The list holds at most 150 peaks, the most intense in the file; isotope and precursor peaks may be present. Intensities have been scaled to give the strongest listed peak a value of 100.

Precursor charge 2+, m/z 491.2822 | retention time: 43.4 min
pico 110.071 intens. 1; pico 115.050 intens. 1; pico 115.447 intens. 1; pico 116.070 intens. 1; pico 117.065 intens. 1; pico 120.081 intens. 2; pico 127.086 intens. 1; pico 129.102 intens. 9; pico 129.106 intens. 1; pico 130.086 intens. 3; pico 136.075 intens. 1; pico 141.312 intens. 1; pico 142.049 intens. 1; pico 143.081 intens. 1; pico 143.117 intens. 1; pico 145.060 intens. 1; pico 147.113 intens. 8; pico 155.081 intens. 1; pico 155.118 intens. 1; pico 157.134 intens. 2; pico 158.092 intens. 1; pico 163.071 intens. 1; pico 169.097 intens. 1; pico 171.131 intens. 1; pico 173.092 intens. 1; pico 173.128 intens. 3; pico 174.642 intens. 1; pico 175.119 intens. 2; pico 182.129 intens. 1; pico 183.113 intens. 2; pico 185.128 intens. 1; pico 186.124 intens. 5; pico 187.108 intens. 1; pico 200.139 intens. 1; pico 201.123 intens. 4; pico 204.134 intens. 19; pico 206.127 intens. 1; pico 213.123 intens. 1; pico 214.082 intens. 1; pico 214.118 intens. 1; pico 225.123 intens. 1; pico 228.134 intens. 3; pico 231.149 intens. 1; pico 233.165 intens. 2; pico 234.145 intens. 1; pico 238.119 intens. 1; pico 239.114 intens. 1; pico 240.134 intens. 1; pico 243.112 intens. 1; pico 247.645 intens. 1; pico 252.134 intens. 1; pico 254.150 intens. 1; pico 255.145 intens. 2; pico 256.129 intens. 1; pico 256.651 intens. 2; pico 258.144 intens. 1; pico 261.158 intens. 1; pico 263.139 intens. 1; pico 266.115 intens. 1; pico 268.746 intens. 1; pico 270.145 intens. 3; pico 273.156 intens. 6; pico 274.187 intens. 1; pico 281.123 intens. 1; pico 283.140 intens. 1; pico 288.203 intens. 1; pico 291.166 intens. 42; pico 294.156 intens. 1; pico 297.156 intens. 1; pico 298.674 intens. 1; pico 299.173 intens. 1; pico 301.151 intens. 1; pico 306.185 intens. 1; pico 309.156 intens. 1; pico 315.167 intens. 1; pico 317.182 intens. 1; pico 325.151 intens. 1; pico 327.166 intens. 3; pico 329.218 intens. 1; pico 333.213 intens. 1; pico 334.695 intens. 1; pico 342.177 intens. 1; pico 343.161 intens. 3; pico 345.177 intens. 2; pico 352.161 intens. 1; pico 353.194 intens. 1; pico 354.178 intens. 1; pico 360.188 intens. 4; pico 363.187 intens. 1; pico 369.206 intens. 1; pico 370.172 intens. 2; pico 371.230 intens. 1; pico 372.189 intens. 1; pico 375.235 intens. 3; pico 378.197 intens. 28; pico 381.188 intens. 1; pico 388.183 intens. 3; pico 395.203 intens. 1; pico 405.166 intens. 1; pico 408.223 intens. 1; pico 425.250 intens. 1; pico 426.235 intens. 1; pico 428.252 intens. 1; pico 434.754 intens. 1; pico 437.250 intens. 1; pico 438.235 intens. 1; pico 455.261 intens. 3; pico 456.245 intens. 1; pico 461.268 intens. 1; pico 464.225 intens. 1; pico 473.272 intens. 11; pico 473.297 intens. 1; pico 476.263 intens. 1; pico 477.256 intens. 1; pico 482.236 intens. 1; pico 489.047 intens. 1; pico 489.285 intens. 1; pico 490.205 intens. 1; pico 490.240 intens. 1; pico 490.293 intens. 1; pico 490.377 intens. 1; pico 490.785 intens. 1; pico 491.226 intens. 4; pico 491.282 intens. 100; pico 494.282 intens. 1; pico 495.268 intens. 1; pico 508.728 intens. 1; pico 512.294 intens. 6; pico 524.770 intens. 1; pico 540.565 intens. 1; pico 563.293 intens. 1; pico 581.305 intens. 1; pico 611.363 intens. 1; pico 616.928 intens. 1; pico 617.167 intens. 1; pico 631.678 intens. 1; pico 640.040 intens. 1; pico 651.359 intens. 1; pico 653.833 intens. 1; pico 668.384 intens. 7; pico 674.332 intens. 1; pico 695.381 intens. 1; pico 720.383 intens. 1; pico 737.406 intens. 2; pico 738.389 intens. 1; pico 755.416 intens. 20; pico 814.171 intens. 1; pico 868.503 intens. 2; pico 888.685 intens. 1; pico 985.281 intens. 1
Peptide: (+42.01)-AISGVHTVR (prob. 0.90)
Mass error: +9.7 ppm | Intensity explained: 15% | Cleavages seen: 8 of 8 | Order not fixed by the main ion series: none
Fragment annotation:
y(1) 175.12
y(2) 274.19
y(3) 375.24
y(4) 512.29
y(4)^2 256.65
y(5) 611.36
y(5)^2 306.19
y(6) 668.38
y(6)^2 334.70
y(7) 755.42
y(8) 868.50
y(8)^2 434.75
y(1)-17 158.09
y(4)-18 494.28
y(4)-17 495.27
y(4)-18^2 247.65
y(6)-17 651.36
y(7)-18 737.41
y(7)-17 738.39
y(7)-18^2 369.21
internal-ISG-18 240.13
internal-ISG 258.14
internal-GVH 294.16
internal-SGVH 381.19
internal-GVHT 395.20
internal-VHTV 437.25
H immonium 110.07

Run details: The sample under study is from Homo sapiens. Enzymatic digestion was performed using trypsin. MS/MS fragmentation: HCD.